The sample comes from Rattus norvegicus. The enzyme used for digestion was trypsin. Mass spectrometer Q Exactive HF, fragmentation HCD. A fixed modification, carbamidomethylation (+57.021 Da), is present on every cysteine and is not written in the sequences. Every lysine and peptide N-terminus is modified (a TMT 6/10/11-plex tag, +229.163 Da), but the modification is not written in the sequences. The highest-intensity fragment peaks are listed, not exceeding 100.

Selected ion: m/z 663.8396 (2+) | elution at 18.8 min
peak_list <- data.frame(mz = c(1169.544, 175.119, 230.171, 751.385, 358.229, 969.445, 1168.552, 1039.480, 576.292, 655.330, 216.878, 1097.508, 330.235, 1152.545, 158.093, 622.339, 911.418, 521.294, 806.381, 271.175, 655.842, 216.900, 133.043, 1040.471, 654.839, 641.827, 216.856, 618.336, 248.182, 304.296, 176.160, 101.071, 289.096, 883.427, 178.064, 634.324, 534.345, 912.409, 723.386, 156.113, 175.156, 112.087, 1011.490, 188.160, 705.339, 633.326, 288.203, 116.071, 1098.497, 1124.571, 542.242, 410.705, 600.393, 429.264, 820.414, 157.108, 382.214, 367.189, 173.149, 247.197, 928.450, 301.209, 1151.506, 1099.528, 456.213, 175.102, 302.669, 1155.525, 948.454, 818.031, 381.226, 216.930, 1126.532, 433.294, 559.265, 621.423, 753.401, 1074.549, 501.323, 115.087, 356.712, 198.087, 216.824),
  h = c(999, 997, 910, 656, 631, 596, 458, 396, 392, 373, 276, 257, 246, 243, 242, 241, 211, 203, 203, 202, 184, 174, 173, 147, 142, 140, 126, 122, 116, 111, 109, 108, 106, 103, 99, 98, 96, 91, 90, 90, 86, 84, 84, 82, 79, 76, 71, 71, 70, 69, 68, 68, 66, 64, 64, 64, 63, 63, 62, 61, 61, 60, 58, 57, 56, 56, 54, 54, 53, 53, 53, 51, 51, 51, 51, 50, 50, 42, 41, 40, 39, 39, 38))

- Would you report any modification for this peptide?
  None to report.

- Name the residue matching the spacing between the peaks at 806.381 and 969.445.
  Taking the difference yields 163.064, in agreement with tyrosine (Y), residue mass 163.063.

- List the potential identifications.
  {"QYTECQLR": 0.99}

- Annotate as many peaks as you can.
  101.071 [Imm-Q], 112.087 [Imm-R-NH3], 133.043 [Imm-C(cam)], 157.108 [y1-H2O], 158.093 [y1-NH3], 175.119 [y1], 230.171 [cleaved tag], 271.175 [y2-NH3], 288.203 [y2], 289.096 [int. CQ], 330.235 [a1], 358.229 [b1], 521.294 [b2], 559.265 [y4-NH3], 576.292 [y4], 622.339 [b3], 654.839 [parent-H2O++], 655.330 [parent-NH3++], 705.339 [y5], 723.386 [a4], 751.385 [b4], 806.381 [y6], 911.418 [b5], 969.445 [y7], 1039.480 [b6], 1152.545 [b7]

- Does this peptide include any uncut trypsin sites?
  Missed cleavages: none.

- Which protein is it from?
  TP53-binding protein 1 (Tp53bp1, F1M842), residues 1774 to 1781; it is shared, with other genes numbering 1.